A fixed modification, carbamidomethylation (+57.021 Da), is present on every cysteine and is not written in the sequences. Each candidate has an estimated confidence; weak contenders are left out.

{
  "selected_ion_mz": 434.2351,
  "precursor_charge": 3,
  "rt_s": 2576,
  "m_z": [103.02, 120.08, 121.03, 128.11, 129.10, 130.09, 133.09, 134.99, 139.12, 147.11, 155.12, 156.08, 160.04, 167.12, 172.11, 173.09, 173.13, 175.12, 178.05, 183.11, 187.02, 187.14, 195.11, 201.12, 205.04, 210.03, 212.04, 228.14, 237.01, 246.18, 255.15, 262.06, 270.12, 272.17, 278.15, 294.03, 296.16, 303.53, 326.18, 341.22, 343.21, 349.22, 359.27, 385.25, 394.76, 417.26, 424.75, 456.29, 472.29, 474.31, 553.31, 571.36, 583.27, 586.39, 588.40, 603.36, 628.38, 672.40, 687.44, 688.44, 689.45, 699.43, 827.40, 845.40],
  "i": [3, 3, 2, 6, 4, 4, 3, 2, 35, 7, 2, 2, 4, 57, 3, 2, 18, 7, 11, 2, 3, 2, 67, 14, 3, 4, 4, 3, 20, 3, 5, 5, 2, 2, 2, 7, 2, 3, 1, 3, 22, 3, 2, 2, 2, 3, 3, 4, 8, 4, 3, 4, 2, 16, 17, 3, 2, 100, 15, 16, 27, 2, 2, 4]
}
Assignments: 175.12 [y1], 343.21 [y3], 172.11 [y3++], 456.29 [y4], 603.36 [y5], 845.40 [b7], 326.18 [y3-NH3], 583.27 [b5-H2O], 827.40 [b7-H2O], 120.08 [immonium F]
Best hit: EDKEVPFIPAR
Assignment confidence: 90%
Calculated monoisotopic mass: 1299.6823 Da
Mass error: +0.9 ppm
Share of listed intensity explained: 9%
Backbone bonds with an ion: 4 of 10
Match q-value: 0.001
Order taken from the database: E1-P6, P9-A10

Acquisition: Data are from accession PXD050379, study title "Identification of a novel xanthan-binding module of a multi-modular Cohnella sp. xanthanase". Taxonomy: Cohnella sp. The sample: strain: 56 VKM B-36720; genome: JAZDQE000000000; material: culture supernatant (secretome); extract: in-gel tryptic digest. enzyme=trypsin. Which instrument and fragmentation? Q Exactive HF and HCD.